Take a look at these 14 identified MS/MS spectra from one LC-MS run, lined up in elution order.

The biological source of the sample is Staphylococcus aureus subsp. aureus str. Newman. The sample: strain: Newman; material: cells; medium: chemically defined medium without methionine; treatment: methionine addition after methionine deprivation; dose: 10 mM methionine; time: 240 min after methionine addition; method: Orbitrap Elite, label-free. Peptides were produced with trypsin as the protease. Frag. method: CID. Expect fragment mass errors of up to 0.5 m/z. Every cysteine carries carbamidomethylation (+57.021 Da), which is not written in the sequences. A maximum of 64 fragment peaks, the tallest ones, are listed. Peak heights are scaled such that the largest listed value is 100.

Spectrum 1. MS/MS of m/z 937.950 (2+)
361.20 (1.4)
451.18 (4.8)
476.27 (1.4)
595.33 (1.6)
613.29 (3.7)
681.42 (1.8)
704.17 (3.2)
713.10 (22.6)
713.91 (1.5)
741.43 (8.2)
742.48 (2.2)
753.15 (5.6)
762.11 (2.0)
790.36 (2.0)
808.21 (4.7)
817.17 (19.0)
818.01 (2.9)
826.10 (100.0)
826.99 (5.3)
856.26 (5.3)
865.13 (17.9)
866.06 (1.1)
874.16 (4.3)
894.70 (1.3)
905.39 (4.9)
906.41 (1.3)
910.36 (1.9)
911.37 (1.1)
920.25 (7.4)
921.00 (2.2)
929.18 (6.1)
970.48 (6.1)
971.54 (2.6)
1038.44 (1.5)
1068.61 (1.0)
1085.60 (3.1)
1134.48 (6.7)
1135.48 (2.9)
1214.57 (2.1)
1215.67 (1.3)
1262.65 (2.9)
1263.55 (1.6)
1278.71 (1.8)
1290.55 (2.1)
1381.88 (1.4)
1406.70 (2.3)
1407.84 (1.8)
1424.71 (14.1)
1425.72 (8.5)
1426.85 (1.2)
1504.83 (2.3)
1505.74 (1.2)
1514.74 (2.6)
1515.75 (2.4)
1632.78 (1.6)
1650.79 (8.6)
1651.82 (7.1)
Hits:
1. SHPEPIEDNDKHDTIK: probable
Peak identities: y3 at 361.20 | b4 at 451.18 | y4 at 476.27 | y5 at 613.29 | y12²⁺ at 713.10 | y6 at 741.43 | y6 13C at 742.48 | b7 at 790.36 | y14-H2O²⁺ at 817.17 | y14²⁺ at 826.10 | b15²⁺ at 865.13 | b8 at 905.39 | b8 13C at 906.41 | precursor-H2O²⁺ at 929.18 | y8 at 970.48 | y8 13C at 971.54 | y9 at 1085.60 | b10 at 1134.48 | b10 13C at 1135.48 | y10 at 1214.57 | y10 13C at 1215.67 | b11 at 1262.65 | b11 13C at 1263.55 | y12-H2O at 1406.70 | y12-H2O 13C at 1407.84 | y12 at 1424.71 | y12 13C at 1425.72 | b13 at 1514.74 | b13 13C at 1515.75 | y14-H2O at 1632.78 | y14 at 1650.79 | y14 13C at 1651.82

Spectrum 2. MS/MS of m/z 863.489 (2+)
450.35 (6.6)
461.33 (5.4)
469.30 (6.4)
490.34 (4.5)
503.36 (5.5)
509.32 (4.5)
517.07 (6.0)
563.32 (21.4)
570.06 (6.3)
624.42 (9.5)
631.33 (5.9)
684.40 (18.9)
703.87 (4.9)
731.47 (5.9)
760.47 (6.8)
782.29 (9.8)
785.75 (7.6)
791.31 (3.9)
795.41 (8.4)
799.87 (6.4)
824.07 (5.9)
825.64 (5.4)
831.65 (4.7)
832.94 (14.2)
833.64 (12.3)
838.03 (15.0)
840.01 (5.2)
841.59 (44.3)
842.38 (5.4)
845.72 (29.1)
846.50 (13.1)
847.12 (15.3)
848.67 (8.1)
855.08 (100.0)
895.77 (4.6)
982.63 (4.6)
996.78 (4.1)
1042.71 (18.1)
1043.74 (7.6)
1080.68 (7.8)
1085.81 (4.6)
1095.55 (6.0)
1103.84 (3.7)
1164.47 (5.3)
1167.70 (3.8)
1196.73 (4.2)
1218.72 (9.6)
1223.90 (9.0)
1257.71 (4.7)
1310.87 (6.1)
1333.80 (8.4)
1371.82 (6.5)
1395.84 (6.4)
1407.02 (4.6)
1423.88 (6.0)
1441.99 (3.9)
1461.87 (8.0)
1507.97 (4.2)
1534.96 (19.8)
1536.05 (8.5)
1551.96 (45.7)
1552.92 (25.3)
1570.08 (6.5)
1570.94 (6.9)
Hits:
1. RQAITNPNTVQSIKR: secure
Peak identities: b4 at 469.30 | y4 at 503.36 | y5 at 631.33 | b6 at 684.40 | y14²⁺ at 785.75 | y7 at 831.65 | b9 at 996.78 | y9 at 1042.71 | y9 13C at 1043.74 | b10 at 1095.55 | b11 at 1223.90 | y11 at 1257.71 | b12 at 1310.87 | a13 at 1395.84 | y13 at 1441.99 | b14-NH3 at 1534.96 | b14-NH3 13C at 1536.05 | b14 at 1551.96 | b14 13C at 1552.92 | y14 at 1570.08 | y14 13C at 1570.94

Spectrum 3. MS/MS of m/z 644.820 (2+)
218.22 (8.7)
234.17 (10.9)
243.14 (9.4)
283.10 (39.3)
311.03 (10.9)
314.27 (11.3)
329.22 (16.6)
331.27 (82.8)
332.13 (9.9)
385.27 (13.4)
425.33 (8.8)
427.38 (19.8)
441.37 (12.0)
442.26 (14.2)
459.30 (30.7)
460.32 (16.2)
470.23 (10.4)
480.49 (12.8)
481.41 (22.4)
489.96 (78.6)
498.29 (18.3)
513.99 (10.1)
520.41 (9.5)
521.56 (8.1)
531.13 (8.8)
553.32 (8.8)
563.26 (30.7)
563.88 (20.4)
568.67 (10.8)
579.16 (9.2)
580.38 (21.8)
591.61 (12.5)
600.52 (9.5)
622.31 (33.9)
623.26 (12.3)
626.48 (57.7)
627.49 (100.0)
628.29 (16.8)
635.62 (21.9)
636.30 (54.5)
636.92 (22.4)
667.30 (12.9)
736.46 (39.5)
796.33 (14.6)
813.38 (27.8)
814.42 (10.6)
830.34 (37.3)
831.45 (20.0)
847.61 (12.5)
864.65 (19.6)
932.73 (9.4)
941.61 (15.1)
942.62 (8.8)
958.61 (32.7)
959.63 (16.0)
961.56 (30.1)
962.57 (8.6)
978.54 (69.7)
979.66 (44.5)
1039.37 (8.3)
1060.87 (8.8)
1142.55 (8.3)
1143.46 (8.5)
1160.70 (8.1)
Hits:
1. YFNQNYKPSK: secure
Peak identities: y2 at 234.17 | a2 at 283.10 | y3 at 331.27 | b3 at 425.33 | y4-H2O at 441.37 | y4 at 459.30 | y8²⁺ at 489.96 | b4 at 553.32 | y9²⁺ at 563.26 | y5 at 622.31 | y5 13C at 623.26 | b5 at 667.30 | y6 at 736.46 | b6-NH3 at 813.38 | b6-NH3 13C at 814.42 | b6 at 830.34 | b6 13C at 831.45 | y7 at 864.65 | b7 at 958.61 | b7 13C at 959.63 | y8-NH3 at 961.56 | y8-NH3 13C at 962.57 | y8 at 978.54 | y8 13C at 979.66 | b9 at 1142.55

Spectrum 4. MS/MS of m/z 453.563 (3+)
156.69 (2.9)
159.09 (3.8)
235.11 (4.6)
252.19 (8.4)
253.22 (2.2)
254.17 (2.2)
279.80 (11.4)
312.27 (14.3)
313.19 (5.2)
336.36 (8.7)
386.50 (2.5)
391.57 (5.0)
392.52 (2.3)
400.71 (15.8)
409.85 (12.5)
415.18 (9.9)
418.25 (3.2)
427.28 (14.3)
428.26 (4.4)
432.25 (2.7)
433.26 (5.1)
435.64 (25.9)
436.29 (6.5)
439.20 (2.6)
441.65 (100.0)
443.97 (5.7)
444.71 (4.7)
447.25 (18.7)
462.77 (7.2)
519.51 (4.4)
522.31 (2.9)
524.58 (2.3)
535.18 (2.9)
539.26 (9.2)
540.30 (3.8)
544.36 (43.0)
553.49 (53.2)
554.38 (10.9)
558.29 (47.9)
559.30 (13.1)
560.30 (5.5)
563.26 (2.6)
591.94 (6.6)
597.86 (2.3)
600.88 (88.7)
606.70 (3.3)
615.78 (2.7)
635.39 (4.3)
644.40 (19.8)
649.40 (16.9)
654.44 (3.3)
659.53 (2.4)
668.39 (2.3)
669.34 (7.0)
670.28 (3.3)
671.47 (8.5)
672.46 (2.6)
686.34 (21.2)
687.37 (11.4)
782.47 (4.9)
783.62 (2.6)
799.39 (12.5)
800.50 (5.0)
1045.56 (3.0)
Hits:
1. ASLYYHFDSKK: secure
Peak identities: b2 at 159.09 | b3-H2O at 254.17 | b7²⁺ at 441.65 | y7²⁺ at 462.77 | y8²⁺ at 544.36 | y9²⁺ at 600.88 | y10²⁺ at 644.40

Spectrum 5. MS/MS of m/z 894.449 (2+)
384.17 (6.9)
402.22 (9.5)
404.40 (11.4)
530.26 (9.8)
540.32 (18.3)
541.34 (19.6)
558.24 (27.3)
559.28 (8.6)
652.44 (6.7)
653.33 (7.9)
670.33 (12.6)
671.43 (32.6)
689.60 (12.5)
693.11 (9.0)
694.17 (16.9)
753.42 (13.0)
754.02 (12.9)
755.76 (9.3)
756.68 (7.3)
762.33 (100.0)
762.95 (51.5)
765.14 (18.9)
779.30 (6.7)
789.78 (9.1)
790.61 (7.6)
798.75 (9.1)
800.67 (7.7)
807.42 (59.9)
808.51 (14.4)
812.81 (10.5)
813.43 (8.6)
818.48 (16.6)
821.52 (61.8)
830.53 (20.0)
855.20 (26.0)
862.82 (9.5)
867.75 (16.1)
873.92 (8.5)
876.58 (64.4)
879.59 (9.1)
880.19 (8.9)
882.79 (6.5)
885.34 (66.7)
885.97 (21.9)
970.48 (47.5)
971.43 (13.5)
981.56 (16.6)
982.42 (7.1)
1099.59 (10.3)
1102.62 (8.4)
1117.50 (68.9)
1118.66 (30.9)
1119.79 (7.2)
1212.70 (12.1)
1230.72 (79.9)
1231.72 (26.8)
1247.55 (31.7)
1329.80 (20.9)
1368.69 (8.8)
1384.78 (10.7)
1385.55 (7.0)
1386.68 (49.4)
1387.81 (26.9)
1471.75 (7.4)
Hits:
1. YTHGVLFYHEHSGLK: secure
Peak identities: b3-H2O at 384.17 | b3 at 402.22 | y4 or y7²⁺ at 404.40 | a5 at 530.26 | b5-H2O at 540.32 | y5 at 541.34 | b5 at 558.24 | b5 13C at 559.28 | y6-H2O at 652.44 | y6 at 670.33 | b6 at 671.43 | y12²⁺ at 694.17 | y13²⁺ at 762.33 | b7-H2O at 800.67 | y7 at 807.42 | y7 13C at 808.51 | b7 at 818.48 | b14²⁺ at 821.52 | precursor-H2O²⁺ at 885.34 | y8 at 970.48 | y8 13C at 971.43 | b8 at 981.56 | b8 13C at 982.42 | y9-H2O at 1099.59 | y9 at 1117.50 | y9 13C at 1118.66 | y10-H2O at 1212.70 | y10 at 1230.72 | y10 13C at 1231.72 | b10 at 1247.55 | y11 at 1329.80 | y12-H2O at 1368.69 | b11 at 1384.78 | y12 at 1386.68 | y12 13C at 1387.81 | b12 at 1471.75

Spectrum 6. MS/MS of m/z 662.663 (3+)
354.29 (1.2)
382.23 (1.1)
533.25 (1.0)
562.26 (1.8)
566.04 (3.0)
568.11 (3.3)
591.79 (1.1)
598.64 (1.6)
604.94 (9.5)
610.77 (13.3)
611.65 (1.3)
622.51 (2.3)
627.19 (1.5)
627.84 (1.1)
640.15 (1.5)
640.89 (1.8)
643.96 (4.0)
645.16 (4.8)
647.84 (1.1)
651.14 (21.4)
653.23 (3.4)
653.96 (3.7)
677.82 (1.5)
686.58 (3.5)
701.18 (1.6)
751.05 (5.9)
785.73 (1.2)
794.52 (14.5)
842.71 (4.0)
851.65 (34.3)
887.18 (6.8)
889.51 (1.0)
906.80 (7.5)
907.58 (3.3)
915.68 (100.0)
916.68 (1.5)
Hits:
1. GVGANSEQLSAMNHDSLKK: probable
Peak identities: y10²⁺ at 566.04 | y15³⁺ at 568.11 | y17³⁺ at 610.77 | y11²⁺ at 622.51 | y18³⁺ at 643.96 | y12²⁺ at 686.58 | y13²⁺ at 751.05 | y14²⁺ at 794.52 | y15²⁺ at 851.65 | y16²⁺ at 887.18 | y17²⁺ at 915.68

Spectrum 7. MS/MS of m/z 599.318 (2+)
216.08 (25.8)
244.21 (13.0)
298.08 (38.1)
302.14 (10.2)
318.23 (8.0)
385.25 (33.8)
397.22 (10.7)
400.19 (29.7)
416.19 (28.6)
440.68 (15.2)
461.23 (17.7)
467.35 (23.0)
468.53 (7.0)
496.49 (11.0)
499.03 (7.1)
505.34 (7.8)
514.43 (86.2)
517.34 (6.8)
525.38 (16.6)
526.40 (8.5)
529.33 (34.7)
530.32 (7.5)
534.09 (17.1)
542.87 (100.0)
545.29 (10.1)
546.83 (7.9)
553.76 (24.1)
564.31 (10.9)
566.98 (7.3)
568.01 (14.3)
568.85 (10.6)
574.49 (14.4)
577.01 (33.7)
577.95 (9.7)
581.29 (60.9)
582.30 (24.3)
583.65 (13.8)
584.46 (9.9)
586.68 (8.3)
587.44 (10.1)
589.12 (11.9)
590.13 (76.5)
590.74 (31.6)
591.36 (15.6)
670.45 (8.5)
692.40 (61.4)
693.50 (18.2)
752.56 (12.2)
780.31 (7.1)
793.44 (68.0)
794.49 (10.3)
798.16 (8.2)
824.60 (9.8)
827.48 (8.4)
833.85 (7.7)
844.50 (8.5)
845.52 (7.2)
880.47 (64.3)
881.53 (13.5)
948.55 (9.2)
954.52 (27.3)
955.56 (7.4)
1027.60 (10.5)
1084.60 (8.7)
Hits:
1. IGFSTYERPK: secure
Peak identities: y2 at 244.21 | b3 at 318.23 | y6²⁺ at 397.22 | y3 at 400.19 | y8-H2O²⁺ at 505.34 | y8²⁺ at 514.43 | b9-H2O²⁺ at 517.34 | y4 at 529.33 | y4 13C at 530.32 | y9²⁺ at 542.87 | precursor-H2O²⁺ at 590.13 | y5 at 692.40 | y5 13C at 693.50 | b7-H2O at 780.31 | y6 at 793.44 | y6 13C at 794.49 | y7 at 880.47 | y7 13C at 881.53 | b8 at 954.52 | b8 13C at 955.56 | y8 at 1027.60 | y9 at 1084.60

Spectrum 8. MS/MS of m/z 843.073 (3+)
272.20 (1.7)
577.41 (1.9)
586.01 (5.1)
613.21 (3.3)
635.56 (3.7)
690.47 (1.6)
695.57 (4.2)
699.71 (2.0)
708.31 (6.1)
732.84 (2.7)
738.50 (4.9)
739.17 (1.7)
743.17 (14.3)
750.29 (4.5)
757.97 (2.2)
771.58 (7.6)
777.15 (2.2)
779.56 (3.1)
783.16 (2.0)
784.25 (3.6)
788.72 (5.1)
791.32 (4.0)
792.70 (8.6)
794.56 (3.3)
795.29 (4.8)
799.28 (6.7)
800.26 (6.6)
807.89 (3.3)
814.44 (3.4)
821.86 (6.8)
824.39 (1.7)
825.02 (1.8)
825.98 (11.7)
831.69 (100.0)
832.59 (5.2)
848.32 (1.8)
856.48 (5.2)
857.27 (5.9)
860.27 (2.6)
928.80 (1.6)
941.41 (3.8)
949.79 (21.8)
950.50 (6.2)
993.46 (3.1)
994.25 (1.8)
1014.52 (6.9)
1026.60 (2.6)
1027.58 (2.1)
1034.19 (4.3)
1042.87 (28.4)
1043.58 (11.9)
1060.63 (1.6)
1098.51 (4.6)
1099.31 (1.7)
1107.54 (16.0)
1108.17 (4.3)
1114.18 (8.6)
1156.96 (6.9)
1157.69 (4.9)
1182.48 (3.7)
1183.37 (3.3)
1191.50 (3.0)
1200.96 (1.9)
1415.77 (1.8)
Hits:
1. QSVEGEWNLSQVGNHAHELQHK: secure
Peak identities: y10²⁺ at 586.01 | b6-NH3 at 613.21 | y11²⁺ at 635.56 | y13²⁺ at 743.17 | y6 at 791.32 | y15²⁺ at 856.48 | y16²⁺ at 949.79 | y18²⁺ at 1042.87 | b9 at 1043.58

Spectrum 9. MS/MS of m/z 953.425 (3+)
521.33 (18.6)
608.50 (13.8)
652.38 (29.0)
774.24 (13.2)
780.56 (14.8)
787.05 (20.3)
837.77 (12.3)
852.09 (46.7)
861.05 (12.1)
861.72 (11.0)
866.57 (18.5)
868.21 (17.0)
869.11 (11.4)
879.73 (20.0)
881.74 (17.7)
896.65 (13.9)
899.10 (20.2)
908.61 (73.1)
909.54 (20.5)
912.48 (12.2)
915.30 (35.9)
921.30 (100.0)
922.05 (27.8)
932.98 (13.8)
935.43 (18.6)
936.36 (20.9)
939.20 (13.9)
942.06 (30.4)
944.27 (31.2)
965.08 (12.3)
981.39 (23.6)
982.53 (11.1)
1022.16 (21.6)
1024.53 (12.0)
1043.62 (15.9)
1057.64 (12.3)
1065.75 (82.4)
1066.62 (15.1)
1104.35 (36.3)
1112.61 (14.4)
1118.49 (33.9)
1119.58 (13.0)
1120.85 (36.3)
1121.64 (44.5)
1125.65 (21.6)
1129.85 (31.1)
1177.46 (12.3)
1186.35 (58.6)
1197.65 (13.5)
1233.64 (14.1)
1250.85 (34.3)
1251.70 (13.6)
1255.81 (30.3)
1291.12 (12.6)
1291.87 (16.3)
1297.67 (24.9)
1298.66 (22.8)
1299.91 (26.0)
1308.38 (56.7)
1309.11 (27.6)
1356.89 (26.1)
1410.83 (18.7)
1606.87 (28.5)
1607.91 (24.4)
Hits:
1. DKDELQSNIGWSETHHDVDSSEAMK: secure
Peak identities: y6 at 652.38 | y14²⁺ at 787.05 | b22³⁺ at 837.77 | y8 at 866.57 | y16²⁺ at 908.61 | b8-H2O at 912.48 | y24³⁺ at 915.30 | y17²⁺ at 965.08 | y9 at 981.39 | y9 13C at 982.53 | y18²⁺ at 1022.16 | b9 at 1043.62 | y19²⁺ at 1065.75 | b19²⁺ at 1104.35 | y10 at 1118.49 | y10 13C at 1119.58 | y20²⁺ at 1129.85 | y21²⁺ at 1186.35 | y22²⁺ at 1250.85 | b22²⁺ or y11 at 1255.81 | b23²⁺ at 1291.12 | y23²⁺ at 1308.38

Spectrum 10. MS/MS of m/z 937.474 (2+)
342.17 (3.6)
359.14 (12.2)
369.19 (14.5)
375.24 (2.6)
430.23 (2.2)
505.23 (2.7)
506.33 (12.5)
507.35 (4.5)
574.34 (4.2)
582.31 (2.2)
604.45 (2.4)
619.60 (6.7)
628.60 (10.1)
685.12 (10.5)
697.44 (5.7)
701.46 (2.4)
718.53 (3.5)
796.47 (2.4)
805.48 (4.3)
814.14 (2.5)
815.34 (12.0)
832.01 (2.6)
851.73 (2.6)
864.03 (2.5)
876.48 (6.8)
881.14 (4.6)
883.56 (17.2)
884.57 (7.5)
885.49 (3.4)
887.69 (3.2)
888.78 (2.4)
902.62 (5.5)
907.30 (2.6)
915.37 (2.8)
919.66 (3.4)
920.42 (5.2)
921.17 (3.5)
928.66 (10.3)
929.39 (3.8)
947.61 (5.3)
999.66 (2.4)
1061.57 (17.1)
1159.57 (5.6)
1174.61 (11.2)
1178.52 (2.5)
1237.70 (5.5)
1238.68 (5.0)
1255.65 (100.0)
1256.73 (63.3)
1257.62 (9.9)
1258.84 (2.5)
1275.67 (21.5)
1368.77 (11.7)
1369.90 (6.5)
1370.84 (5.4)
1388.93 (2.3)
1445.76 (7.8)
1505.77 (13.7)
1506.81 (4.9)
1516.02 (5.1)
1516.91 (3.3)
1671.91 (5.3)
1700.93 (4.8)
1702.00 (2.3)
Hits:
1. NMLFIPFKGENVDGHR: probable
Peak identities: b3-NH3 at 342.17 | b3 at 359.14 | y3 at 369.19 | b4 at 506.33 | b4 13C at 507.35 | y11²⁺ at 628.60 | y12²⁺ at 685.12 | y6 at 697.44 | y14²⁺ at 815.34 | y8 at 883.56 | y8 13C at 884.57 | precursor-H2O²⁺ at 928.66 | b10-H2O at 1159.57 | y11-H2O at 1237.70 | y11 at 1255.65 | y11 13C at 1256.73 | y12 at 1368.77 | y12 13C at 1369.90 | b13 at 1505.77 | b13 13C at 1506.81 | a15 at 1671.91

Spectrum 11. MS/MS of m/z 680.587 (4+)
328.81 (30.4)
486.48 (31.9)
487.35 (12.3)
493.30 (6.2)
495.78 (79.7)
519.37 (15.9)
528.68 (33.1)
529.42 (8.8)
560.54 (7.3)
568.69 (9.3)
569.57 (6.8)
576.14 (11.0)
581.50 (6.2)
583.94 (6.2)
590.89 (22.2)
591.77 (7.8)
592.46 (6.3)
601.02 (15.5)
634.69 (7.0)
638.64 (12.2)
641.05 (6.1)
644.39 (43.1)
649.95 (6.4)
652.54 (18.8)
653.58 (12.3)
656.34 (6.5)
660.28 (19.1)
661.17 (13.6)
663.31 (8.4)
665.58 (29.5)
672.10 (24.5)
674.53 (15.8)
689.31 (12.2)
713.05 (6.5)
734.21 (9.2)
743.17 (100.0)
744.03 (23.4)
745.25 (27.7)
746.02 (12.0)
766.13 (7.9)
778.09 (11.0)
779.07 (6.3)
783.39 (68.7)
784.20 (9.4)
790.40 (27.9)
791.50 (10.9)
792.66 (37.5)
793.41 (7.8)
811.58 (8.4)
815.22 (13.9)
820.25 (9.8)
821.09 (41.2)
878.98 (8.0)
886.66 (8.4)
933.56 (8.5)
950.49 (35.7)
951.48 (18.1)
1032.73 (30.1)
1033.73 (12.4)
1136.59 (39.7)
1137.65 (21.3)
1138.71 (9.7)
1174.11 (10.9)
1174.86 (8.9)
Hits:
1. IRRDDSLENTFHVWCTSDNLLK: secure
Peak identities: b5²⁺ at 328.81 | b8²⁺ at 493.30 | b12³⁺ at 495.78 | b13³⁺ at 528.68 | b14³⁺ at 590.89 | b10²⁺ at 601.02 | b15³⁺ at 644.39 | b5 at 656.34 | b11-H2O²⁺ at 665.58 | b11²⁺ at 674.53 | y6 at 689.31 | b12²⁺ at 743.17 | b18³⁺ at 745.25 | b19³⁺ or b13-H2O²⁺ at 783.39 | y7 at 790.40 | y7 13C at 791.50 | b13²⁺ at 792.66 | b20³⁺ at 821.09 | y8 at 950.49 | y8 13C at 951.48 | y17²⁺ at 1032.73 | y9 at 1136.59 | y9 13C at 1137.65 | b19²⁺ at 1174.11

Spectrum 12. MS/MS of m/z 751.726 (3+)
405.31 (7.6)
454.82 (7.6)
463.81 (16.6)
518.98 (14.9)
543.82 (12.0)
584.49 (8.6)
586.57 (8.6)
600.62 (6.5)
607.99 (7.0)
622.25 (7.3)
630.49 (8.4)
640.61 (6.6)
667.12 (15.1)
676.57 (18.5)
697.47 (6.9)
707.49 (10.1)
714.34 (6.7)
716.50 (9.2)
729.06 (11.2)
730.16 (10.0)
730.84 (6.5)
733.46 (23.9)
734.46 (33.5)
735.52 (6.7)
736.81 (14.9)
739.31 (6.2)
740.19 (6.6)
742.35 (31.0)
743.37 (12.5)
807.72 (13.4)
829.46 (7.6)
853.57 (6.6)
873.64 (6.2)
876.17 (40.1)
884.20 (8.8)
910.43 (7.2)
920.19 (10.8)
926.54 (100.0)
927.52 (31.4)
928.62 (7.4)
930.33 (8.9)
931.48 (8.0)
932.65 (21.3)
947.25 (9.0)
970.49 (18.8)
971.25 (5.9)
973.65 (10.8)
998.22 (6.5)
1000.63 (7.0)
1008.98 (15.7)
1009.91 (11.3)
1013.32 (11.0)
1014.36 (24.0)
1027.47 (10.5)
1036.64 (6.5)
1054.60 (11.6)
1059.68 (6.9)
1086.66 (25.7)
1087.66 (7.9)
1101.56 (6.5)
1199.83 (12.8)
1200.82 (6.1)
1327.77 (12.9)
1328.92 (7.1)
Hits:
1. ILYIHGGFNALQPSPFHWR: secure
Peak identities: y7²⁺ at 463.81 | b10²⁺ at 543.82 | y9²⁺ at 584.49 | b11²⁺ at 600.62 | b6 at 697.47 | y5 at 742.35 | y5 13C at 743.37 | y14²⁺ at 807.72 | y6 at 829.46 | y15²⁺ at 876.17 | y7 at 926.54 | y7 13C at 927.52 | y16²⁺ at 932.65 | b17²⁺ at 947.25 | y17²⁺ at 1014.36 | y8-H2O at 1036.64 | y8 at 1054.60 | b10 at 1086.66 | b10 13C at 1087.66 | b11 at 1199.83 | b11 13C at 1200.82 | b12 at 1327.77 | b12 13C at 1328.92

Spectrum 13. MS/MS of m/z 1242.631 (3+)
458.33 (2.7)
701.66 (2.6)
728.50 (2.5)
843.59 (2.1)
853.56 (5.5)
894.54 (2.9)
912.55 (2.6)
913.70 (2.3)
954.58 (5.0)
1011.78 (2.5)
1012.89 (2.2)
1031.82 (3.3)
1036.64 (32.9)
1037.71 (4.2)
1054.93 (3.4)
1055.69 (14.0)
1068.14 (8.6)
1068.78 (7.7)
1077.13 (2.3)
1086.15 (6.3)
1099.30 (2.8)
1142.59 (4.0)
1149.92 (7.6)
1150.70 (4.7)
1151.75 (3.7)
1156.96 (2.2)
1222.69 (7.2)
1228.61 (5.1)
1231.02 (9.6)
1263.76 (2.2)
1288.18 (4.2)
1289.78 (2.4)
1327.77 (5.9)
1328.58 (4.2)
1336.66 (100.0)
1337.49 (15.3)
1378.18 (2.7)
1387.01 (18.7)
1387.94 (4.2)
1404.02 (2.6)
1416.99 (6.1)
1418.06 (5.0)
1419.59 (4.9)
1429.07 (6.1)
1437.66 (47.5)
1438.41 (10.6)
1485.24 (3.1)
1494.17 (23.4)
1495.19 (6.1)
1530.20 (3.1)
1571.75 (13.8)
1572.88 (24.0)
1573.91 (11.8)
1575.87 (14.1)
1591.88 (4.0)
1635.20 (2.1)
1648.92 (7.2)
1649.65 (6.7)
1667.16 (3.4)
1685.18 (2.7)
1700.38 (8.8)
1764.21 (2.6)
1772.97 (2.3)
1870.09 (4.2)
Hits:
1. AKETFYITTPIYYPSGNLHIGHAYSTVAGDVIAR: probable
Peak identities: y4 at 458.33 | y7 at 701.66 | b7 at 853.56 | b8 at 954.58 | b9 at 1055.69 | y21²⁺ at 1068.14 | b19²⁺ at 1099.30 | y22²⁺ at 1149.92 | y23²⁺ at 1231.02 | y25²⁺ at 1336.66 | y26²⁺ at 1387.01 | y14 at 1416.99 | y14 13C at 1418.06 | y27²⁺ at 1437.66 | y28²⁺ at 1494.17 | b13 at 1591.88 | b30²⁺ at 1635.20 | y16 at 1667.16 | y32²⁺ at 1764.21

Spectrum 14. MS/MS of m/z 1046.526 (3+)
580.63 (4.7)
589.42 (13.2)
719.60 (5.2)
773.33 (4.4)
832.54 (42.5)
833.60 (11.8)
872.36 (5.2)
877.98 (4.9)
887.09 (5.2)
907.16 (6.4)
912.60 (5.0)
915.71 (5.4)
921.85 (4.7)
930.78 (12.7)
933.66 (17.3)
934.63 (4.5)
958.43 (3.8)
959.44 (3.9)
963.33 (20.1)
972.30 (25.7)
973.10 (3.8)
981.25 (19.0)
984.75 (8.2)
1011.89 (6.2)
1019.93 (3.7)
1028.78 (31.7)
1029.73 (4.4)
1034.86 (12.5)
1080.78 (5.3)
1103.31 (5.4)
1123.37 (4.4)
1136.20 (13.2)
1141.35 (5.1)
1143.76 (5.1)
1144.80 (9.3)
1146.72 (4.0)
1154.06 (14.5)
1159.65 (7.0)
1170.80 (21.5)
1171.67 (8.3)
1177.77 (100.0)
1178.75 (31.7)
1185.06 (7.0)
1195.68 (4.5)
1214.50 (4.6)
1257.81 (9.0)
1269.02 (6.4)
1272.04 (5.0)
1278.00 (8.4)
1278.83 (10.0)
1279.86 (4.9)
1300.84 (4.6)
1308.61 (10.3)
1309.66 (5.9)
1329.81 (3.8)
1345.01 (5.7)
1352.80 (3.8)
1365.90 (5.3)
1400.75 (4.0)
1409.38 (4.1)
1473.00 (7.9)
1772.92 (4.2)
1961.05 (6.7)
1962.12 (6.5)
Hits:
1. FYLDLNKYISSQADNSTPFTPNVSLFR: probable
Peak identities: y10²⁺ at 589.42 | y7 at 832.54 | b15²⁺ at 887.09 | y8-H2O at 915.71 | b16²⁺ at 930.78 | y8 at 933.66 | y8 13C at 934.63 | b17-H2O²⁺ at 972.30 | b17²⁺ at 981.25 | y18²⁺ at 984.75 | y9 at 1080.78 | b19²⁺ at 1103.31 | b20-H2O²⁺ at 1144.80 | b9 at 1170.80 | b9 13C at 1171.67 | y10 at 1177.77 | y10 13C at 1178.75 | b10 at 1257.81 | y11 at 1278.83 | y11 13C at 1279.86 | b23²⁺ at 1308.61 | y12 at 1365.90 | b12 at 1473.00 | b15 at 1772.92 | b17 at 1961.05 | b17 13C at 1962.12